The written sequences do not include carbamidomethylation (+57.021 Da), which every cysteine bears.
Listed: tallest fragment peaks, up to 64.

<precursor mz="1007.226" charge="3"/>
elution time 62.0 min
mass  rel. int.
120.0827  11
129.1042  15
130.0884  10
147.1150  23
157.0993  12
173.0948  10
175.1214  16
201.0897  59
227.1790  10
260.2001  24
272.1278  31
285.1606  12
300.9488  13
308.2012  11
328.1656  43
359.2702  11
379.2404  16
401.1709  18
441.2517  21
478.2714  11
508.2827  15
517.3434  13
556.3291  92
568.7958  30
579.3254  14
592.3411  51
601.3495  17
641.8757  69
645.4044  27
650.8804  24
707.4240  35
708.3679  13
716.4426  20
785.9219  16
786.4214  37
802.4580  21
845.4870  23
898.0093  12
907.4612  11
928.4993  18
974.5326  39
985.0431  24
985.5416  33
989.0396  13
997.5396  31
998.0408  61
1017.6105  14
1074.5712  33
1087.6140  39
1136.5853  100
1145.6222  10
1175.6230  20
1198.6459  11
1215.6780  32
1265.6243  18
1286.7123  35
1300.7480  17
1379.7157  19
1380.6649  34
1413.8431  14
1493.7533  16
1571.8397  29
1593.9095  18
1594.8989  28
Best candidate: LGVAQAILHNPSVLILDEPTN[-17.0265]GLDPQGVR
Certainty: very low, 35%
Measured neutral mass: 3018.656 Da
Matched peaks: y11 = 1136.59, y5 = 556.33, b13-H2O²⁺ = 641.88, b12-H2O²⁺ = 592.34, b14²⁺ = 707.42, y13 = 1380.66, y11²⁺ = 568.80, b13²⁺ = 650.88, y22-NH3²⁺ = 1175.62, y12 = 1265.62, b13 = 1300.75, b12²⁺ = 601.35, y14 = 1493.75, y1 = 175.12, b14 = 1413.84, internal QGV = 285.16

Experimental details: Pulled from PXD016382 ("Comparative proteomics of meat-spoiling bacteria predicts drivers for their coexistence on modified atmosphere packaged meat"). Sample conditions: material: bacterial cells; medium: meat simulation medium; time: exponential growth phase. Protease for the digest: trypsin. Precursors were fragmented using HCD; instrument: Q Exactive HF-X.